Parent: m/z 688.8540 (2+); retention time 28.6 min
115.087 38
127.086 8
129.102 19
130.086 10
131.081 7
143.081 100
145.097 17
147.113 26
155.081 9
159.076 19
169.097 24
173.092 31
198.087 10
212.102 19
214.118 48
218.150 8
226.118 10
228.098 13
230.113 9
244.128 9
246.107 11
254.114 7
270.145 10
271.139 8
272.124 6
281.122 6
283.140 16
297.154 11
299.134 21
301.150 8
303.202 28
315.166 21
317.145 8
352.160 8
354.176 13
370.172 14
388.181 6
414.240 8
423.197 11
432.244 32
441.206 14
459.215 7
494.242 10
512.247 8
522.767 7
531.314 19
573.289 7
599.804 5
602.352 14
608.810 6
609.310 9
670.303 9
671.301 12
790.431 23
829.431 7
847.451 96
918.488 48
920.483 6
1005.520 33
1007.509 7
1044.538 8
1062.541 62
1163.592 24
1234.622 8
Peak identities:
147.11  y1
303.20  y3
432.24  y4
531.31  y5
602.35  y6
790.43  y8
847.45  y9
918.49  y10
1005.52  y11
1062.54  y12
1163.59  y13
1234.62  y14
143.08  b2
214.12  b3
315.17  b4
459.22  b6
129.10  y1-H2O
130.09  y1-NH3
1044.54  y12-H2O
522.77  y12-H2O^2+
573.29  y13-H2O^2+
608.81  y14-H2O^2+
297.15  b4-H2O
354.18  b5-H2O
441.21  b6-H2O
512.25  b7-H2O
115.09  a2
131.08  internal-TG-CO
145.10  internal-AT-CO
155.08  internal-AT-H2O
159.08  internal-TG
173.09  internal-AT
212.10  internal-ATG-H2O
226.12  internal-AAT-H2O
228.10  internal-TGS-H2O
230.11  internal-ATG
244.13  internal-AAT
246.11  internal-TGS
301.15  internal-AATG
317.15  internal-ATGS
609.31  y14-H2O^2+ isotope
Possible peptides:
1) AAATGSAGTSAVEGVK	99%
Elemental formula: C56H97N17O23; Monoisotopic mass: 1375.6943 Da; Intensity explained: 80%; Cleavages seen: 12 of 15; Protein: Uncharacterized protein (D9Q98_008180, A0A9D4YSZ8); Position in protein: 723-738; Order taken from the database: T9-S10, G14-V15

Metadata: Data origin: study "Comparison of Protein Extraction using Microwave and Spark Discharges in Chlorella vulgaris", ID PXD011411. Taxon: Chlorella vulgaris. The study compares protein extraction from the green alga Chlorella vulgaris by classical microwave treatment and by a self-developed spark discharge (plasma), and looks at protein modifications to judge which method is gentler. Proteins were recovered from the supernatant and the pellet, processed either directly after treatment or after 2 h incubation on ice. The proteins had been digested by trypsin. Instrument and fragmentation method: Q Exactive, HCD.